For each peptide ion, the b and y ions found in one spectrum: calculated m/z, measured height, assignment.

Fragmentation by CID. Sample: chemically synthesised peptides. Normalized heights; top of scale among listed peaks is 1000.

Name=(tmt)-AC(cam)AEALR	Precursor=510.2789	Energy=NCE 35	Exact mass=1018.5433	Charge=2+
# M/Z	Rel. Int.	label
175.119	350	y(1)
288.203	30	y(2)
301.207	140	b(1)
359.240	690	y(3)
360.179	130	y(6)++
461.238	170	b(2)
488.283	110	y(4)
532.275	160	b(3)
559.320	140	y(5)
661.318	1000	b(4)
719.350	270	y(6)
732.355	840	b(5)
845.439	550	b(6)

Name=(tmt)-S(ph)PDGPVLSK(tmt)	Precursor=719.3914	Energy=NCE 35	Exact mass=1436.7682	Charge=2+
# M/Z	Rel. Int.	label
376.276	40	y(1)
397.169	230	b(1)
463.308	90	y(2)
576.392	80	y(3)
609.248	620	b(3)
666.270	70	b(4)
772.513	110	y(5)
829.534	1000	y(6)
862.391	30	b(6)
975.475	40	b(7)
1041.614	550	y(8)

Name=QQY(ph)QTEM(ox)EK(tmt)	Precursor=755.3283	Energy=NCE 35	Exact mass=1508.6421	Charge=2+
# M/Z	Rel. Int.	label
257.124	50	b(2)
376.276	720	y(1)
391.202	20	y(4)++
500.154	130	b(3)
505.318	650	y(2)
505.755	330	y(6)++
627.270	300	y(7)++
628.213	120	b(4)
652.354	1000	y(3)
691.299	260	y(8)++
729.260	580	b(5)
781.396	450	y(4)
858.303	40	b(6)
882.444	670	y(5)
1005.338	40	b(7)
1010.503	140	y(6)
1134.381	50	b(8)
1253.532	110	y(7)